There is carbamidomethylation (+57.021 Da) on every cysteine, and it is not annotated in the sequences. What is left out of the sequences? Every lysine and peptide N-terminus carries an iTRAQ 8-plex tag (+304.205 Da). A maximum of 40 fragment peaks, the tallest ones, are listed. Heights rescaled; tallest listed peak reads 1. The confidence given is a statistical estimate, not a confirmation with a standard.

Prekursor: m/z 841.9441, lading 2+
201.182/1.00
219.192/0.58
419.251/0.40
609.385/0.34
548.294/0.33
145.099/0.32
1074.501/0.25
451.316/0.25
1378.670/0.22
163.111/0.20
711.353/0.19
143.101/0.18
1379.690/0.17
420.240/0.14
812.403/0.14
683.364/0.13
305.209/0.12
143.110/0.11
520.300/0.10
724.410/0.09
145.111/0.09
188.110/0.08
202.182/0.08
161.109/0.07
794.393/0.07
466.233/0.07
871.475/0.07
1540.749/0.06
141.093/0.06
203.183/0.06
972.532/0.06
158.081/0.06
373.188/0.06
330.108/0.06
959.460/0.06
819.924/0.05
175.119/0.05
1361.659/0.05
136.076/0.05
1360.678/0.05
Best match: NEYTFDGTK
Estimated probability: 0.99
Not ruled out: n/a
Calculated monoisotopic mass: 1681.8773 Da
Precursor mass error: -2.2 ppm
Explained intensity: 41%
Backbone bonds with an ion: 7 of 8
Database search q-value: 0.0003
Residues the ladder does not order: G7-T8
Fragment assignments:
Imm-Y: 136.076
whole tag: 305.209
b1: 419.251
y1: 451.316
a2: 520.300
b2: 548.294
y3: 609.385
a3: 683.364
b3: 711.353
y4: 724.410
b4-H2O: 794.393
b4: 812.403
y5: 871.475
b5: 959.460
y6: 972.532
b6: 1074.501

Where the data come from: Taxonomy: Penaeus vannamei. Protein cleavage by trypsin. For these measurements the instrument was Q Exactive HF.